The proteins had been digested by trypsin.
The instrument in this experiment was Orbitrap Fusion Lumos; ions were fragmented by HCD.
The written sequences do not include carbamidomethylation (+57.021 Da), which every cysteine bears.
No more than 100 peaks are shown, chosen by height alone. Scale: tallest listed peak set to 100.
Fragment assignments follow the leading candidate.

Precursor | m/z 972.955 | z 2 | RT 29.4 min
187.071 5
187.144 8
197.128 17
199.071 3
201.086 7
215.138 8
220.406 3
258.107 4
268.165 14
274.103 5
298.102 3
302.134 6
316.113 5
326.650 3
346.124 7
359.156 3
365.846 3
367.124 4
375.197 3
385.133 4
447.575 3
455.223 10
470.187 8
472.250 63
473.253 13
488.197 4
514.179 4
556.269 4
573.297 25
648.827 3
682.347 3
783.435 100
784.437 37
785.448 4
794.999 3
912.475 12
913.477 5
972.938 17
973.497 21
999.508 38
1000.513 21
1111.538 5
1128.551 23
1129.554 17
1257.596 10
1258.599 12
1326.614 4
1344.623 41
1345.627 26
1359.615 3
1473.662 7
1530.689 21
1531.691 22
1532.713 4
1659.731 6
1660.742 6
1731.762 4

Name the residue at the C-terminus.
Arginine, written R.

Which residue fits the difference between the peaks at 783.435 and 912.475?
With a residue mass of 129.043, glutamate (E) matches the gap of 129.040.

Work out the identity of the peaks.
y3 = 375.197, y4 = 472.250, y5 = 573.297, y7 = 783.435, y8 = 912.475, y9 = 999.508, y10 = 1128.551, y11 = 1257.596, y12 = 1344.623, y14 = 1530.689, y15 = 1659.731, b2 = 215.138, b14 = 1473.662, y4-17 = 455.223, y5-17 = 556.269, y12-18 = 1326.614, b2-18 = 197.128, b3-18 = 268.165, a2 = 187.144, internal EG = 187.071, internal AE = 201.086, internal AEG = 258.107, internal GES = 274.103, internal EGE-18 = 298.102, internal TAE = 302.134, internal EGE = 316.113, internal ESE = 346.124, internal TAEG = 359.156, y4 M+1 = 473.253, y7 M+1 = 784.437, y7 M+2 = 785.448, y8 M+1 = 913.477, y9 M+1 = 1000.513, y10 M+1 = 1129.554, y11 M+1 = 1258.599, y12 M+1 = 1345.627, y14 M+1 = 1531.691, y15 M+1 = 1660.742

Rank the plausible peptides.
ITAEGESEESEPITPAER, near certain, 99%

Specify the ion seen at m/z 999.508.
Ion: y9. m/z: 999.508. Corresponds to the last 9 residues (SEPITPAER), charge 1+.

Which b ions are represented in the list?
b2 and b14.

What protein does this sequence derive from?
Plasma membrane channel protein (CTHT_0032840, G0S5G1, Chaetomium thermophilum), residues 99 to 116.

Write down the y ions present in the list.
y3, y4, y5, y7, y8, y9, y10, y11, y12, y14 and y15.